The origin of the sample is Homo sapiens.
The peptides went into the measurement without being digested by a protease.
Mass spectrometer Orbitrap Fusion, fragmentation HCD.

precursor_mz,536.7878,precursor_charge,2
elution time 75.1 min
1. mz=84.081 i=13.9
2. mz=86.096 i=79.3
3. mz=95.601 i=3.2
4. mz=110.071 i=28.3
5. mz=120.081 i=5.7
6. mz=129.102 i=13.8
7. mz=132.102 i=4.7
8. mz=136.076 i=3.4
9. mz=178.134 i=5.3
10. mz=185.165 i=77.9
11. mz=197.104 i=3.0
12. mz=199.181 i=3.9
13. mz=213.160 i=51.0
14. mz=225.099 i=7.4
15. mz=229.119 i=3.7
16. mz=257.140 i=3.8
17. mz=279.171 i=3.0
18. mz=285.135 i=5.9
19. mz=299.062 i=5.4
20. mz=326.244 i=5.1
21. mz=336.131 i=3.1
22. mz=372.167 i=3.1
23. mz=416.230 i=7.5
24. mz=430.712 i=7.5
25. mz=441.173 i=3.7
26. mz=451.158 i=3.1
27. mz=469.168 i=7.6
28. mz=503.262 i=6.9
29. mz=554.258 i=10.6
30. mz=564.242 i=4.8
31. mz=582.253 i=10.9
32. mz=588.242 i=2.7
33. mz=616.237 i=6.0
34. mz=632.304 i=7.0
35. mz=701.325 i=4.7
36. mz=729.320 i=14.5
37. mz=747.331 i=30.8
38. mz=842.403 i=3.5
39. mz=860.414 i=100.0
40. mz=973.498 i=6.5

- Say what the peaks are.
  m/z 86.096: immonium L/I
m/z 110.071: immonium H
m/z 120.081: immonium F
m/z 132.102: y1
m/z 185.165: a2
m/z 197.104: internal SH-CO
m/z 213.160: b2
m/z 225.099: internal SH
m/z 229.119: internal ID
m/z 257.140: internal HF-CO
m/z 279.171: y2
m/z 285.135: internal HF
m/z 326.244: b3
m/z 372.167: internal SHF
m/z 416.230: y3
m/z 430.712: y7(2+)
m/z 469.168: internal DESH
m/z 503.262: y4
m/z 632.304: y5
m/z 729.320: y6-H2O
m/z 747.331: y6
m/z 842.403: y7-H2O
m/z 860.414: y7
m/z 973.498: y8

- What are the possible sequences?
  VIIDESHFL
Match confidence: 99%

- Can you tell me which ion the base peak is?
  The ion y7 accounts for m/z 860.414: the last 7 residues (IDESHFL), charge 1+.

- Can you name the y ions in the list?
  y1, y2, y3, y4, y5, y6, y7 and y8.

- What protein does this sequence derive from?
  SWI/SNF-related matrix-associated actin-dependent regulator of chromatin subfamily A-like protein 1 (SMARCAL1, Q9NZC9), residues 546 to 554.